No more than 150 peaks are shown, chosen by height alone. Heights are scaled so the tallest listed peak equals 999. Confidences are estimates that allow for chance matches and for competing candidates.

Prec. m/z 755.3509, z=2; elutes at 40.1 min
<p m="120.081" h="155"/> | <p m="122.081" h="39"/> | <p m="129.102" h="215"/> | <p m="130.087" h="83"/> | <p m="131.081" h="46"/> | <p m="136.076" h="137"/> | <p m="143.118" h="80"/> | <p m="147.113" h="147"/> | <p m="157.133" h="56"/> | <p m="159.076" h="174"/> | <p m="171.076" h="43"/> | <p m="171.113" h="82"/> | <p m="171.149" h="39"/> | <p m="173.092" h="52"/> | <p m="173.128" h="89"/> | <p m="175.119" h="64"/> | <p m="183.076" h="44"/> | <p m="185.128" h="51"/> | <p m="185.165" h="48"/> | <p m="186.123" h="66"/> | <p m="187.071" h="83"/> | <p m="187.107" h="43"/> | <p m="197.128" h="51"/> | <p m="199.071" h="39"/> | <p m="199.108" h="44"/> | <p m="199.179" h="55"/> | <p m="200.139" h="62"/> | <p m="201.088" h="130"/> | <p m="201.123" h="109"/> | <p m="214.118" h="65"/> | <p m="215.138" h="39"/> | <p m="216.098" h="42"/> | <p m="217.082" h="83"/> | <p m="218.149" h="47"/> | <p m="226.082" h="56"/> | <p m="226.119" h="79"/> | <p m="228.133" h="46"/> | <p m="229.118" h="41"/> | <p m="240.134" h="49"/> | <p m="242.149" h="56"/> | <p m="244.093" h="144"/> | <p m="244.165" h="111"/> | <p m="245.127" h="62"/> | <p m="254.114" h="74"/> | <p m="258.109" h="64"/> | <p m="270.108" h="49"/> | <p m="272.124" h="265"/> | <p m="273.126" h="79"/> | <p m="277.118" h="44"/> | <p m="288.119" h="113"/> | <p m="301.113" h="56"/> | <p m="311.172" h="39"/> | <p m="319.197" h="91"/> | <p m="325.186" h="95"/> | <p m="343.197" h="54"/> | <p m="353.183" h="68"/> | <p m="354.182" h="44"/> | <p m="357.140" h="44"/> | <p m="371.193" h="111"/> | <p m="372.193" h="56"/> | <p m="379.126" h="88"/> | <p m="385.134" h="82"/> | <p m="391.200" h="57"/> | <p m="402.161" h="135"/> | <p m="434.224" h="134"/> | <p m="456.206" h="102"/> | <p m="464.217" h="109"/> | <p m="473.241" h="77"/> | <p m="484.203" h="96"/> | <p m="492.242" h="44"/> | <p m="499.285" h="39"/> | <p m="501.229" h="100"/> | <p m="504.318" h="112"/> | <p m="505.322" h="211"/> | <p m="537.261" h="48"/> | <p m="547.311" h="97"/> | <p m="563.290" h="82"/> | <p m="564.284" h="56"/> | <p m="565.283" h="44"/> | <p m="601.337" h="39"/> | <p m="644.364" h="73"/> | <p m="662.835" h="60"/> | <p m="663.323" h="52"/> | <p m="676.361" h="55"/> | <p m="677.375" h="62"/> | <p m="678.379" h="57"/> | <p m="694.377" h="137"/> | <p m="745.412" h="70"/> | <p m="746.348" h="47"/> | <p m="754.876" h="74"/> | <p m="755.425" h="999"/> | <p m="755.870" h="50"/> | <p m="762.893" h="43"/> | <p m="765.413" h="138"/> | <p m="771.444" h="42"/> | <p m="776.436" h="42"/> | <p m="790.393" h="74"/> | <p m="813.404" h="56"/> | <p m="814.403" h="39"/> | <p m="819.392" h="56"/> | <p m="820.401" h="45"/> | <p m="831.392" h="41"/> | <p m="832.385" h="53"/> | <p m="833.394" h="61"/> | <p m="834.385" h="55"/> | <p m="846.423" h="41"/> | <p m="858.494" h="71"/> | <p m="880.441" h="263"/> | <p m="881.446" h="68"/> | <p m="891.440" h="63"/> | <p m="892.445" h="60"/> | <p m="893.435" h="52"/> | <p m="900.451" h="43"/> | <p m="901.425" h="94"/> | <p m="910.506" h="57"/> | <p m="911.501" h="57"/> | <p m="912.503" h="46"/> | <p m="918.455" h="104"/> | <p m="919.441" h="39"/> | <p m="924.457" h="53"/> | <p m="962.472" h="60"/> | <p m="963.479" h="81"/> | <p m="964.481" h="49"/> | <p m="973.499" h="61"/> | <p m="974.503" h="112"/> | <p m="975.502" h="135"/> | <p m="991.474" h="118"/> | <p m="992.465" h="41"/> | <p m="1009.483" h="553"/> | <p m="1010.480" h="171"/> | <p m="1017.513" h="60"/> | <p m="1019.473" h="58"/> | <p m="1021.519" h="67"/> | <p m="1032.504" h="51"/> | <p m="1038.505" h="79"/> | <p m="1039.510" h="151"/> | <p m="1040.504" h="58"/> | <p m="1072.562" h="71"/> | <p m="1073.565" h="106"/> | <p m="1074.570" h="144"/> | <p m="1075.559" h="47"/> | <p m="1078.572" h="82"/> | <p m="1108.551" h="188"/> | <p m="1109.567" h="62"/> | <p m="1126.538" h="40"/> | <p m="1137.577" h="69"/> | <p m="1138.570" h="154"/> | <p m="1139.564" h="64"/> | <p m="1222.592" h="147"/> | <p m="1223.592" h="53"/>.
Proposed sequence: TGENVEDAFLDTAK (fairly confident, 90%)
Mods: none
Precursor mass error: -8.1 ppm
Backbone bonds with an ion: 12 of 13
From protein: Ras-related protein Rab-14 (RAB14, A0A2B4SPE7)
Protein's organism: Stylophora pistillata
Neutral mass: 1508.687 Da
Residues the ladder does not order: T1-G2
Peak identities:
120.081	Imm-F
129.102	y1-H2O
130.087	y1-NH3
131.081	a2
147.113	y1
159.076	b2
200.139	y2-H2O
201.123	y2-NH3
218.149	y2
270.108	b3-H2O
288.119	b3
301.113	internal GEN
319.197	y3
385.134	b4-NH3
402.161	b4
434.224	y4
484.203	b5-NH3
501.229	b5
547.311	y5
676.361	y6-H2O
694.377	y6
746.348	p-H2O++
765.413	y7
880.441	y8
881.446	y8 isotope
991.474	y9-H2O
992.465	y9-NH3
1009.483	y9
1010.480	y9 isotope
1108.551	y10
1222.592	y11
1223.592	y11 isotope
Another precursor seems to contribute: EAAVVDM[Oxidation]VLATM[Oxidation]PK [z=2] - b2 201.088, y2 244.165, b3 272.124, b4 371.193, y3 391.200, y5 563.290, b8 831.392

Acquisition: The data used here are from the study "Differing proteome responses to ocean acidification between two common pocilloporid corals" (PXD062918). Sampled organism(s): Stylophora pistillata. The sample: material: whole body tissue; treatment: seawater pCO2 ~940 ppm; time: 62 days; medium: seawater at 28 C; method: Q Exactive HF, label-free. The proteins were cleaved with trypsin. Ion dissociation was performed by HCD.